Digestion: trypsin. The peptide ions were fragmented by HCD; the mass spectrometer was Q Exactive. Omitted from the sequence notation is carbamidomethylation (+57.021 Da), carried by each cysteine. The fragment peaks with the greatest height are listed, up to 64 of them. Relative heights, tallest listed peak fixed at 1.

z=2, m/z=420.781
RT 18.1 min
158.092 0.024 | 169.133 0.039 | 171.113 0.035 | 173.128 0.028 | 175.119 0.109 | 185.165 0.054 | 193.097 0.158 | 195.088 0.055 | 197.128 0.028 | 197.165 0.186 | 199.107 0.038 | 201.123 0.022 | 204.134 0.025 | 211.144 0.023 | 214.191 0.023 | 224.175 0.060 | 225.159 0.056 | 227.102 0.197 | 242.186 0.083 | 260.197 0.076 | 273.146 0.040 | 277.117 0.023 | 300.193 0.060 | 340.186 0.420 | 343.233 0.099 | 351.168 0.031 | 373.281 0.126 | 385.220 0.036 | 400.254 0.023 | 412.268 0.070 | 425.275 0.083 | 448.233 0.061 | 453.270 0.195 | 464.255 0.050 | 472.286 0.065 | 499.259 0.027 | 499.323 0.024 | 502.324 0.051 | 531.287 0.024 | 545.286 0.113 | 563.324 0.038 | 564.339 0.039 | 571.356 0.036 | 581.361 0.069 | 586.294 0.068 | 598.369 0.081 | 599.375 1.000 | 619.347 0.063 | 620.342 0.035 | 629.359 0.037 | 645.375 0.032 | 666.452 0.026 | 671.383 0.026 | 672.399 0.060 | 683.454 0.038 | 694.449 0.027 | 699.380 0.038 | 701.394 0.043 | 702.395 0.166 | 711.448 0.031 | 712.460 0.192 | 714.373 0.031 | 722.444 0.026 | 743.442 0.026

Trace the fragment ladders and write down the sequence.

Precursor m/z = 420.781, charge = 2+, neutral mass = 839.547 Da.

y series, read from the C-terminus, beginning at water plus a proton (19.018):
y2 260.197: +241.179 = a gap that fits K + L/I (order open)
y3 373.281: +113.084 = L/I
y4 502.324: +129.043 = E
y5 599.375: +97.051 = P
y6 712.460: +113.085 = L/I
Taking the last y ion from MH+ leaves 128.09 = K

b series, N-terminal residue first, counted from a proton (1.007):
b2 242.186: +241.179 = a gap that fits K + L/I (order open)
b(n) 581.361: +339.175 = residues not identified by this step
b(n) 694.449: +113.088 = L/I
Delta (MH+ - H2O - last b): 128.10 = K

With a calculated mass of 839.548 Da, KLPELLK is the matched peptide. The mass differences alone cannot distinguish L from I.

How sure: 95%
Close rivals: KIPELIK [5%]
Ion assignments, assuming the first: [(214.191, "a2"), (224.175, "b2-H2O"), (225.159, "b2-NH3"), (242.186, "b2"), (260.197, "y2"), (300.193, "y5^2"), (340.186, "int. LPE"), (373.281, "y3"), (412.268, "p-NH3^2"), (453.270, "int. LPEL"), (502.324, "y4"), (564.339, "b5-NH3"), (581.361, "b5"), (599.375, "y5"), (666.452, "a6"), (694.449, "b6"), (712.460, "y6")]